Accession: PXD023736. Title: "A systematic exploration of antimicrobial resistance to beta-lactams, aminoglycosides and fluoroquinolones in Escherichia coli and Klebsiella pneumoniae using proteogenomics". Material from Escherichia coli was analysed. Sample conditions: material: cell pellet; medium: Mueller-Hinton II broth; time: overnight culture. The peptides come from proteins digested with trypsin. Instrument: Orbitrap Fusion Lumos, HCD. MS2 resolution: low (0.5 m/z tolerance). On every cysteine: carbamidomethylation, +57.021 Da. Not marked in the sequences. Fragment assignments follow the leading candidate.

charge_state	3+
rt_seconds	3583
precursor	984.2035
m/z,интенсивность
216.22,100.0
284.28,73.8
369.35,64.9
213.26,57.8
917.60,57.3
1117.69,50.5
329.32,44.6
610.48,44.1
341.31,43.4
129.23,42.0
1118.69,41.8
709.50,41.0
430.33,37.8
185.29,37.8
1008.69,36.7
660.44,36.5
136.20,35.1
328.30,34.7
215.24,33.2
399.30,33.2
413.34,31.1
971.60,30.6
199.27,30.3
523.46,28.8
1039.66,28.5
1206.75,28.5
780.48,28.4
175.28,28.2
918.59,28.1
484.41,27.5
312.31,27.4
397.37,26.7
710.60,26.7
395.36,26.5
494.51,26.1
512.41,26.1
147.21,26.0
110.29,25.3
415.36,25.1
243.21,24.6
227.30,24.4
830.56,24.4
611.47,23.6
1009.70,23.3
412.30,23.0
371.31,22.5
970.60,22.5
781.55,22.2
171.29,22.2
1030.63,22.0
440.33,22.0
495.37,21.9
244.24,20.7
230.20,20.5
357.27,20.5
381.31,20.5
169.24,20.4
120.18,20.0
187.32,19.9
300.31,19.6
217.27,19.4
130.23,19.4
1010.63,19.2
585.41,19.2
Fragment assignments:
m/z 147.21: y1
m/z 523.46: y4
m/z 660.44: y5
m/z 830.56: y7
m/z 917.60: y8
m/z 1030.63: y9
m/z 1117.69: y10
m/z 216.22: b2
m/z 329.32: b3
m/z 430.33: b4
m/z 1039.66: b10
m/z 129.23: y1-H2O
m/z 312.31: b3-NH3
m/z 412.30: b4-H2O
m/z 413.34: b4-NH3
m/z 1008.69: b20-H2O²⁺
m/z 110.29: imm(H)
m/z 136.20: imm(Y)
m/z 918.59: y8 13C
m/z 1118.69: y10 13C
Possible identities:
1. TNLTPDKLGVVALDPDALSISGLHNYVK (good)
Intensity explained: 37% | Protein match: Lipopolysaccharide export system permease protein LptG (lptG, P0ADC6) | Order not fixed by the main ion series: T1-N2, P5-V10, V11-L18, G22-L23, N25-V27